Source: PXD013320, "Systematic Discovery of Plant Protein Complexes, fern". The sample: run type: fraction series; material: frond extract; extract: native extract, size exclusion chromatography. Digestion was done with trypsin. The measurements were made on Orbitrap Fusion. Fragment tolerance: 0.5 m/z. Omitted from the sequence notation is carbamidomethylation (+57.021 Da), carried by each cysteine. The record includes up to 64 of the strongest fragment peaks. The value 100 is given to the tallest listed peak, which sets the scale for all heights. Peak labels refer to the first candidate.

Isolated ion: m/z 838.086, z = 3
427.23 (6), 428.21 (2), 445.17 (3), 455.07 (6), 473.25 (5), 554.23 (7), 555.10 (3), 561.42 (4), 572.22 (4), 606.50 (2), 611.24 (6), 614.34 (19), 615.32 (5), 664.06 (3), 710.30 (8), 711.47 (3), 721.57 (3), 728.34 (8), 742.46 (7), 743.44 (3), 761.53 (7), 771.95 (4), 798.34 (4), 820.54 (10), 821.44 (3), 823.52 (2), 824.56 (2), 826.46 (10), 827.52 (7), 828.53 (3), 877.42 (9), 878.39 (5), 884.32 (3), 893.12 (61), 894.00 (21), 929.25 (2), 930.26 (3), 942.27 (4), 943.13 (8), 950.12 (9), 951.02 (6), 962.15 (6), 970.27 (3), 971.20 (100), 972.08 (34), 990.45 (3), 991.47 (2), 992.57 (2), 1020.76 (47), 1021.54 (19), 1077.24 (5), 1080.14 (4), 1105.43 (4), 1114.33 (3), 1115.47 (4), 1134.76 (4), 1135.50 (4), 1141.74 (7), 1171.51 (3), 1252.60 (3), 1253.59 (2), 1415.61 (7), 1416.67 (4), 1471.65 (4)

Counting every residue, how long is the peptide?
22 residues long.

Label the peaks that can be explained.
614.34 [y5], 742.46 [y6 +Q], 664.06 [y11++], 721.57 [y12++ +D], 893.12 [y15++ +LET], 971.20 [y17++ +GV], 1020.76 [y18++ +V], 1077.24 [y19++ +I], 1134.76 [y20++ +D], 473.25 [b4], 572.22 [b5 +V], 728.34 [b7 +GV], 950.12 [b17++], 554.23 [b5-H2O], 611.24 [b6-H2O], 710.30 [b7-H2O], 823.52 [b8-H2O], 820.54 [b15-H2O++], 877.42 [b16-NH3++ or b16-H2O++], 555.10 [b5-H2O M+1], 615.32 [y5 M+1], 711.47 [b7-H2O M+1], 743.44 [y6 M+1]

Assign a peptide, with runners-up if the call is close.
  EDDIVGVLETDDIKDLQPLNDR (confidence 0.99)

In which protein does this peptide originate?
20 kDa chaperonin, chloroplastic (KP509_14G038800, A0A8T2T793), residues 142 to 163.

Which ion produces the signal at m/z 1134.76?
Peak m/z 1134.76 -> y20++: the last 20 residues (DIVGVLETDDIKDLQPLNDR), charge 2+.